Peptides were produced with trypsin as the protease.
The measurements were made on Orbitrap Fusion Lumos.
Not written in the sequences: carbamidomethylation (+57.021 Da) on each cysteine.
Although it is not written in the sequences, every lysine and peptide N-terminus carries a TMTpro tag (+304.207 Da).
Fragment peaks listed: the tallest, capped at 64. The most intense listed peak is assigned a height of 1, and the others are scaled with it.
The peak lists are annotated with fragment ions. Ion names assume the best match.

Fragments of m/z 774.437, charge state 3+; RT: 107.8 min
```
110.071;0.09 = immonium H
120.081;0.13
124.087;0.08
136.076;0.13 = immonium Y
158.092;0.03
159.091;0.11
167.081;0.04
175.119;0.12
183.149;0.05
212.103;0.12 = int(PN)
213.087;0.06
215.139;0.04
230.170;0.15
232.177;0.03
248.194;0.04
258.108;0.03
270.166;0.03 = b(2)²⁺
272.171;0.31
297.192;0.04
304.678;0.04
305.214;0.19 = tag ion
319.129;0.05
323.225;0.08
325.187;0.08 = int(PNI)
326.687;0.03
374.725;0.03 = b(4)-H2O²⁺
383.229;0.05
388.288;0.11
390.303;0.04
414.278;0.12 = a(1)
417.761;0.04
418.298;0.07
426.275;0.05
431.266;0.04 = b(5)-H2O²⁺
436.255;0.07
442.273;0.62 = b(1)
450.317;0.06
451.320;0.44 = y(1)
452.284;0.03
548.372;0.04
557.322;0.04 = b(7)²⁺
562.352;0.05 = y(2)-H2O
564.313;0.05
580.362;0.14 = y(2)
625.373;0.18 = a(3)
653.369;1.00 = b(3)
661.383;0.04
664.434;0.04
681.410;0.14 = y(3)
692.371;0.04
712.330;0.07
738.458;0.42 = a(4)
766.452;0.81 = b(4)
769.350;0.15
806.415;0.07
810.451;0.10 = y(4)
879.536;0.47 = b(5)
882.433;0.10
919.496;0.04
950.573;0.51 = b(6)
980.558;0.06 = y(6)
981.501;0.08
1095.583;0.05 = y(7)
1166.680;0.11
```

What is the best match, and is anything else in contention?
HPNILAYIDGLETEK, 0.99

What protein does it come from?
N-terminal kinase-like protein (Scyl1, Q9EQC5), residues 73 to 87.

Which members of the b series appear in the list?
b1, b2, b3, b4, b5, b6 and b7.

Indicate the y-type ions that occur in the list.
y1, y2, y3, y4, y6 and y7.